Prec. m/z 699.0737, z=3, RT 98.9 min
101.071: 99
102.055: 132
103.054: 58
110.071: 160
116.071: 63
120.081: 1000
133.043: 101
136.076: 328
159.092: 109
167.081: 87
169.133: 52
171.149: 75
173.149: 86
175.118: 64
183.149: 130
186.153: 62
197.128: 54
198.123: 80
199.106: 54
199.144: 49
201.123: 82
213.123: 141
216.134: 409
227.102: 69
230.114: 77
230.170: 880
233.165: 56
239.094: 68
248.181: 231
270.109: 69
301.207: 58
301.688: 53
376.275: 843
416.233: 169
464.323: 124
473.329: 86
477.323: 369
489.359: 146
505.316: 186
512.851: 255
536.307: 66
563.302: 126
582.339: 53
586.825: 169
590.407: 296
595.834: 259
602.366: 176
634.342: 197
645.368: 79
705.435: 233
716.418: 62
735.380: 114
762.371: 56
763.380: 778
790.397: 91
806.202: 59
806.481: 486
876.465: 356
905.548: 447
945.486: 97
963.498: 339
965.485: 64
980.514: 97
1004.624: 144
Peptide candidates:
1) ADFAEISK(tmt)VVTDLTK(tmt), secure, 99%
Modifications: a TMT 6/10/11-plex tag on K8 and a TMT 6/10/11-plex tag on K15
Molecular formula: C89[13C]8H161N19[15N]2O29
Calculated mass: 2094.1978 Da
Mass error: +0.7 ppm
Matched intensity: 44%
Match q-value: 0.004
Species: Canis lupus
Neutral mass: 2094.199 Da
Interpreted peaks: 120.081 Imm-F | 230.170 whole tag | 376.275 y1 | 806.481 y5 | 905.548 y6 | 477.323 y2 | 590.407 y3 | 595.834 b9^2 | 705.435 y4 | 586.825 b9-H2O^2 | 1004.624 y7 | 102.055 Imm-E | 645.368 b10^2

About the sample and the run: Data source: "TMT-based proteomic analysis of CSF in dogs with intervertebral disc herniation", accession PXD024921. The sample was prepared from Canis lupus familiaris. The proteins had been digested by trypsin. What were the spectra measured on? Q Exactive Plus.